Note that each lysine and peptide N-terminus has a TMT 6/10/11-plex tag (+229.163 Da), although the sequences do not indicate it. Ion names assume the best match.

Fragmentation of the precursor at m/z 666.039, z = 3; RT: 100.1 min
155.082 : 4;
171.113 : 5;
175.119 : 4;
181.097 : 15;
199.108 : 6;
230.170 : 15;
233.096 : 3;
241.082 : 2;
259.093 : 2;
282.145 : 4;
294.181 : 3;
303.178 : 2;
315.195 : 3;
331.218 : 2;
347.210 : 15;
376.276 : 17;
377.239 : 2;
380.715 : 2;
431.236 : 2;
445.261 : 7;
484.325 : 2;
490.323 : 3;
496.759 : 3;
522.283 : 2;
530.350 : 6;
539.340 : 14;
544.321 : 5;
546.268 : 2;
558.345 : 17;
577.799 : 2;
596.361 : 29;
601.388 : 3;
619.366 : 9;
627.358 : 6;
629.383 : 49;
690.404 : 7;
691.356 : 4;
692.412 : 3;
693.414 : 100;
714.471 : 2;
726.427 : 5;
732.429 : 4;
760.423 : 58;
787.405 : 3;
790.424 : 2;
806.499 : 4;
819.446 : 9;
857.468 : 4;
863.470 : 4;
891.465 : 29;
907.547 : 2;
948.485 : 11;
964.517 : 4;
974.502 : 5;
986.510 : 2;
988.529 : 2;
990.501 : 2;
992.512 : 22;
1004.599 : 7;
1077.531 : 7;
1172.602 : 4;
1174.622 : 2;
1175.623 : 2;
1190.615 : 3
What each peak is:
m/z 376.28: y1 +K
m/z 539.34: y2 +Y
m/z 596.36: y3 +G
m/z 693.41: y4 +P
m/z 347.21: y4^2
m/z 806.50: y5 +L
m/z 907.55: y6 +T
m/z 1004.60: y7 +P
m/z 331.22: b1 +T
m/z 445.26: b2 +N
m/z 558.35: b3 +L
m/z 629.38: b4 +A
m/z 760.42: b5 +M
m/z 891.47: b6 +M
m/z 992.51: b7 +T
m/z 1190.62: b9 +PT
m/z 544.32: y8-H2O^2
m/z 974.50: b7-H2O
m/z 1172.60: b9-H2O
m/z 530.35: a3
m/z 601.39: a4
m/z 732.43: a5
m/z 863.47: a6
m/z 964.52: a7
m/z 155.08: int(PG)
m/z 171.11: int(TP-CO)
m/z 181.10: int(TP-H2O)
m/z 199.11: int(TP)
m/z 233.10: int(MT)
m/z 230.17: intact tag
Best hit: TNLAMMTPTLPGYK (high)
Mods: only the fixed ones | Chemical formula: C84[13C]8H152N18[15N]2O24S2 | Monoisotopic mass: 1995.0939 Da | Matched intensity: 79% | Cleavages seen: 13 of 13 | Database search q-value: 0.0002 | Neutral mass: 1995.095 Da
Likely interfering peptide: FLEAEEEMVM[+15.9949]LQQR, 3+, precursor 666.67. Ions: y1 175.12, y2 303.18, y3 431.24, b2 490.32, b3 619.37, b4 690.40, y5 691.36, y6 790.42, b5 819.45, b6 948.49, b7 1077.53

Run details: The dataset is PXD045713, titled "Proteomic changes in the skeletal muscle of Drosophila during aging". The sample was obtained from Drosophila melanogaster. Sample details: run type: fraction series; strain: w1118; material: thorax (skeletal muscle), male; mixed conditions: age 1 week and 8 weeks; fraction: 12. The enzyme used for digestion was trypsin. The instrument in this experiment was Orbitrap Fusion; ions were fragmented by HCD.